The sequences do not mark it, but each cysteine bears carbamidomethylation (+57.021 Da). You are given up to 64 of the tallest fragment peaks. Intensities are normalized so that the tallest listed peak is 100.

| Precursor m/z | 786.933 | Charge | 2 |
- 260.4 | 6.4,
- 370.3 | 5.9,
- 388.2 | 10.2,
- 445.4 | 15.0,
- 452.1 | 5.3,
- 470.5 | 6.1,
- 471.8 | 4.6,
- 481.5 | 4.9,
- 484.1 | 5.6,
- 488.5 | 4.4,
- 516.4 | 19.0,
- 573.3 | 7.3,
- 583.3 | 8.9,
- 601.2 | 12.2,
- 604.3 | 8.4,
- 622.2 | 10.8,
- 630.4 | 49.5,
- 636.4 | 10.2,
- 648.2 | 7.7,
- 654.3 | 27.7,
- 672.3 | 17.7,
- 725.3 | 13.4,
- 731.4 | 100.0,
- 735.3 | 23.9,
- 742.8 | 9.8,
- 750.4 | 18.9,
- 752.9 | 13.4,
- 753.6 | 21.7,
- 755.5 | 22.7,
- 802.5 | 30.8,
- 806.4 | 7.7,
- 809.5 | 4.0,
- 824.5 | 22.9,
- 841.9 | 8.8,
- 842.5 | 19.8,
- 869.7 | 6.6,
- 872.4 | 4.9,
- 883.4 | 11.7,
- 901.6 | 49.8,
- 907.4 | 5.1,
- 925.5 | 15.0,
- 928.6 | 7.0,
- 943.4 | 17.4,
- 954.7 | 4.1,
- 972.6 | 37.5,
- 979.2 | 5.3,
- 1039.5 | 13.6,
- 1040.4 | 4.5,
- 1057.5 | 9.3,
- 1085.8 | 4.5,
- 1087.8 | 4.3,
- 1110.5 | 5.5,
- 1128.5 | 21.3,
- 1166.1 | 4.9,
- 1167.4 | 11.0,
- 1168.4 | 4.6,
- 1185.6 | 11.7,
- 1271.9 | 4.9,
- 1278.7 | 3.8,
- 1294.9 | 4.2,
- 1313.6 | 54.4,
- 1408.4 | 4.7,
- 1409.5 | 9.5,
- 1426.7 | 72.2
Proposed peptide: STIADIAVATNAGQIK (0.99)
Modifications: none | Elemental formula: C67H117N19O24 | Monoisotopic mass: 1571.8519 Da | Explained intensity: 73% | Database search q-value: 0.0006 | Source protein: Enolase (eno, P37869) | Protein positions: 375-390 | Species: Bacillus subtilis | Observed mass: 1571.851 Da | Termini: one end was not made by the enzyme
Identified fragments:
ion	m/z
y7	731.4
b15	1426.7
b14	1313.6
y9	901.6
y6	630.4
y10	972.6
y8	802.5
b7-H2O	654.3
b9-H2O	824.5
b8-H2O	753.6
b12	1128.5
b9	842.5
y5	516.4
b7	672.3
b10	943.4
y4	445.4
b10-H2O	925.5
b11-H2O	1039.5
b6 or y12^2+	601.2
b13	1185.6
y3	388.2
y13^2+	636.4
b11	1057.5
b6-H2O	583.3
a6	573.3
y2	260.4
y3-H2O	370.3
b12-H2O	1110.5
y13	1271.9
y11	1085.8
b11-H2O iso1	1040.4
b5	488.5
y10-H2O	954.7

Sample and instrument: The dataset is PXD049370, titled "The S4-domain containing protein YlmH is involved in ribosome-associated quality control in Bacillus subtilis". The sample derives from Bacillus subtilis subsp. subtilis str. 168. Recorded for this sample: strain: 168; material: cells; medium: LB; extract: anti-FLAG affinity pull-down, in-gel tryptic digest. Peptides were generated by digestion with trypsin. The instrument was Q Exactive Plus. Expect fragment mass errors of up to 0.5 m/z.